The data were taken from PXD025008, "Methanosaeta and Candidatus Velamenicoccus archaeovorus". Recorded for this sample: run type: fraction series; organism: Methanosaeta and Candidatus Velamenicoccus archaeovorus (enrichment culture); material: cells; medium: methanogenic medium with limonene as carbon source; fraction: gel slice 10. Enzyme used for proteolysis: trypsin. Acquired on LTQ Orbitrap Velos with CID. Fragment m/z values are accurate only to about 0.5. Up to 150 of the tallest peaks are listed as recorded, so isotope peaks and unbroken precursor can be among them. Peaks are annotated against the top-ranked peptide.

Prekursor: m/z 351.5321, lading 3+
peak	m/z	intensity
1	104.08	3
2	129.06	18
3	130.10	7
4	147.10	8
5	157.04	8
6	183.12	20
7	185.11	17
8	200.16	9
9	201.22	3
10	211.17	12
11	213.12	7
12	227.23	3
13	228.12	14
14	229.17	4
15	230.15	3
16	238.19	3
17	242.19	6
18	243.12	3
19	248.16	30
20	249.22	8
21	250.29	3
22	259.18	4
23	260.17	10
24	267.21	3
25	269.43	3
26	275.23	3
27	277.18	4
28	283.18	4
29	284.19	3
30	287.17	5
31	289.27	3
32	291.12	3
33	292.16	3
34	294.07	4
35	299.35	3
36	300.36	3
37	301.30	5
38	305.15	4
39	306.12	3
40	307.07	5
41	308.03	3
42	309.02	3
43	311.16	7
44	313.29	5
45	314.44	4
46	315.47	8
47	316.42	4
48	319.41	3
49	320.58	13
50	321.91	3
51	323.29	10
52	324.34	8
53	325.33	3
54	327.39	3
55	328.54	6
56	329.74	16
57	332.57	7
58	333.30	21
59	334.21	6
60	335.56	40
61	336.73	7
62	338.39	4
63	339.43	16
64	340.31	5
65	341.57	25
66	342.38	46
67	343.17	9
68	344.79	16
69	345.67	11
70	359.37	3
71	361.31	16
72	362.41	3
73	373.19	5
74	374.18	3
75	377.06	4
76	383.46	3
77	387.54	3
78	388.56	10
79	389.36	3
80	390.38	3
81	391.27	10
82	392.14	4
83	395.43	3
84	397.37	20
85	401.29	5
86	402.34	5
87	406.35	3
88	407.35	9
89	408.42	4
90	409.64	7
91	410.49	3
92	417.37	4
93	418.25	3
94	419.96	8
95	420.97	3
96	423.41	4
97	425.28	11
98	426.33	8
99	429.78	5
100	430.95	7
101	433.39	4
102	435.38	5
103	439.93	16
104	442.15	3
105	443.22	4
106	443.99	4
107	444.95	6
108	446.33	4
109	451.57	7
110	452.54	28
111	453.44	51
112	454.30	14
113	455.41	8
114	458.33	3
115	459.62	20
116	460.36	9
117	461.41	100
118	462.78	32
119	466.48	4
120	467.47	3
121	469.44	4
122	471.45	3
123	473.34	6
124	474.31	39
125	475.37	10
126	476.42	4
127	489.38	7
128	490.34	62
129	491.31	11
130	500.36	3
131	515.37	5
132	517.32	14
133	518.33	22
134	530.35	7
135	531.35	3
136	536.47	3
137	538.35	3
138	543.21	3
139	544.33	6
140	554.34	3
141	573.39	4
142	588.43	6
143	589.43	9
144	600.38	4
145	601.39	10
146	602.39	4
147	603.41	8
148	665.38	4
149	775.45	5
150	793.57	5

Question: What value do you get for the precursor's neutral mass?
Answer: Using (m/z − 1.00728) × 3, the mass is 1051.574 Da.

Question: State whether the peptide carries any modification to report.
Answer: Nope.

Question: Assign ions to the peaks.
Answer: 461.41: y7 2+ | 333.30: y5 2+ | 397.37: b6 2+ or y6 2+ | 129.06: y1-H2O | 517.32: b4 | 260.17: y2 or b2 | 407.35: y3 | 147.10: y1 | 665.38: y5

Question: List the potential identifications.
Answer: MKKEEFLK (98%)

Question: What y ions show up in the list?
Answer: y1, y3, y5 and y7.

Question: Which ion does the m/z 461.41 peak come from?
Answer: That peak, m/z 461.41, is y7 2+: the last 7 residues (KKEEFLK), charge 2+.

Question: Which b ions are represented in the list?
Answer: b4.

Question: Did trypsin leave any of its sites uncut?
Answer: missed=2; after K2 and K3.